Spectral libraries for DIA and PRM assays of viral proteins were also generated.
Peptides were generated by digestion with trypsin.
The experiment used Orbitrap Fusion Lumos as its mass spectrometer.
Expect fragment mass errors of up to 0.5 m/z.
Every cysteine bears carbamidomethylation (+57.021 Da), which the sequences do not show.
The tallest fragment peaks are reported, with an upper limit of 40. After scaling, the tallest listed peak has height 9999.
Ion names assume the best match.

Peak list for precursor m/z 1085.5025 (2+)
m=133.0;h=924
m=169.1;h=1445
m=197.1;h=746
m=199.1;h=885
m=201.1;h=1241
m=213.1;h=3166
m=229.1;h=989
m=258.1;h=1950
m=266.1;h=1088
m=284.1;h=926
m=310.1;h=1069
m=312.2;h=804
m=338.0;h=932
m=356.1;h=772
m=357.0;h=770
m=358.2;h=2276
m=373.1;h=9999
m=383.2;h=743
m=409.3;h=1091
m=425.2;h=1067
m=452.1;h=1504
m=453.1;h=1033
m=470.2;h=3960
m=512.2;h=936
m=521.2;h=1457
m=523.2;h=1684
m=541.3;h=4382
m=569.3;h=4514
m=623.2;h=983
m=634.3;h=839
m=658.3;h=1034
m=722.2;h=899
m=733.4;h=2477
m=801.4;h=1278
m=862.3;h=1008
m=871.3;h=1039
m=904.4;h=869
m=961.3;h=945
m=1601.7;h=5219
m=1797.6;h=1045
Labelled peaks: b3 at 373.1; y14 at 1601.7; b5 at 569.3; a5 at 541.3; b4 at 470.2; y6 at 733.4; b2 at 258.1; b4-H2O at 452.1; y4 at 521.2; y14 2+ at 801.4; y7 at 862.3; y11 2+ at 623.2; y8 at 961.3; a1 at 133.0; y5 at 634.3; b3-NH3 at 356.1
Proposed sequence: CPDPVPMEPSVVEVICERG
Assignment confidence: confident
Modifications: only the fixed ones | Precursor mass error: -0.0 ppm | Share of listed intensity explained: 60% | Bonds covered: 10 of 18 | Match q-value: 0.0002